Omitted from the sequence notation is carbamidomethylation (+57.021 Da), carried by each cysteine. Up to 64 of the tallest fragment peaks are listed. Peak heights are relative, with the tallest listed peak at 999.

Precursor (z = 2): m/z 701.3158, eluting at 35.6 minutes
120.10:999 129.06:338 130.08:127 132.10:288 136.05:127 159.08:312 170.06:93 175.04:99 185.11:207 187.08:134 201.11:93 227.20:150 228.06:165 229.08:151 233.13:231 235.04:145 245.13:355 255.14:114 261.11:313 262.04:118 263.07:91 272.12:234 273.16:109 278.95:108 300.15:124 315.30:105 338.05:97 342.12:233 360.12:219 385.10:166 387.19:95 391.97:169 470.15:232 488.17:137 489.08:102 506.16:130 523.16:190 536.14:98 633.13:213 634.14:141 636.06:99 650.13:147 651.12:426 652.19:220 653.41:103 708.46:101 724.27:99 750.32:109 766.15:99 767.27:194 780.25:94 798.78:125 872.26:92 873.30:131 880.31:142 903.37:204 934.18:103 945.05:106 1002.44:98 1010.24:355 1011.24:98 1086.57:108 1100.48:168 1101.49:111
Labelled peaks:
y1 132.10
y2 245.13
b2 261.11
b3 360.12
b4 488.17
b5 651.12
b6 766.15
b8 1010.24
y2-18 227.20
b3-18 342.12
b4-18 470.15
b5-18 633.13
a2 233.13
imm. F 120.10
imm. Y 136.05
b5 13C 652.19
b8 13C 1011.24
Assignment: EMVQYDEDFLL
ID confidence: 99%
Modified residues: none; Chemical formula: C63H92N12O22S; Theoretical neutral mass: 1400.6170 Da; Precursor mass error: +0.0 ppm; Matched intensity: 42%; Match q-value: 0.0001; Source protein: Negative elongation factor E (Nelf-E, P92204); Location: 270-280; Organism: Drosophila melanogaster; Residues the ladder does not order: E1-M2, E7-D8

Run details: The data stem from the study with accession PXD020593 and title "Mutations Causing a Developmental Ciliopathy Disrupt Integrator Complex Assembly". Species listed for the study: Drosophila melanogaster and Homo sapiens. The proteins had been digested by trypsin. The instrument used was Orbitrap Fusion. Low-resolution MS/MS; allow 0.5 m/z on fragment masses.